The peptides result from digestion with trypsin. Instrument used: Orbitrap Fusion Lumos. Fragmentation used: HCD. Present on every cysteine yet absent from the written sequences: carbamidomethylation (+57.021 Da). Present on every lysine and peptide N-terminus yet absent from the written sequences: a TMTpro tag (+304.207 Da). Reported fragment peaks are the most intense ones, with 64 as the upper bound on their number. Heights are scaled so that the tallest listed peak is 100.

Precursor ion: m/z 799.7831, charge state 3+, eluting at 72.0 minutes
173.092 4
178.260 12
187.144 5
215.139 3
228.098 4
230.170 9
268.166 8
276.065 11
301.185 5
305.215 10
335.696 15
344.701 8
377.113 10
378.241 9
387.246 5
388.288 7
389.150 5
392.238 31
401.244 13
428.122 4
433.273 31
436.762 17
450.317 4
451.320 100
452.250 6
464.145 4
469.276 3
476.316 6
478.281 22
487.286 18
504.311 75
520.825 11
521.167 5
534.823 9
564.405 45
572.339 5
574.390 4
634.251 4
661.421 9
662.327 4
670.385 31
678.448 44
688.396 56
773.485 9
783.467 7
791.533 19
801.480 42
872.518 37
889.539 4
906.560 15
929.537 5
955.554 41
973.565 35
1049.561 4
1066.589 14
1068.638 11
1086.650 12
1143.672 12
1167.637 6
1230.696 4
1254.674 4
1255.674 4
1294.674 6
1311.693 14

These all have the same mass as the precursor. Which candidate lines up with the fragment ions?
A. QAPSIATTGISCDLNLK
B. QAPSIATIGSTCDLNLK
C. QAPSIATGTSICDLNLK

B: QAPSIATIGSTCDLNLK. Matches (b and y ions) = 12 for A, 18 for B and 12 for C.

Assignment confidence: 0.99
Fragment annotation: y1+ = 451.320; y2+ = 564.405; y3+ = 678.448; y4+ = 791.533; y5+ = 906.560; y6+ = 1066.589; y7+ = 1167.637; y8+ = 1254.674; y9+ = 1311.693; b1+ = 433.273; b2+ = 504.311; b4+ = 688.396; b5+ = 801.480; b6+ = 872.518; b7+ = 973.565; b8+ = 1086.650; b9+ = 1143.672; b10+ = 1230.696; y3-NH3+ = 661.421; y5-NH3+ = 889.539; y6-NH3+ = 1049.561; y9-NH3+ = 1294.674; b2-NH3+ = 487.286; b4-H2O+ = 670.385; b5-H2O+ = 783.467; b7-H2O+ = 955.554; b8-H2O+ = 1068.638; a2+ = 476.316; a5+ = 773.485; internal AT = 173.092; internal TI-CO = 187.144; internal TI = 215.139; internal CD = 276.065; internal TCD = 377.113; internal CDL = 389.150; internal STCD = 464.145; whole tag = 305.215; y8+ M+1 = 1255.674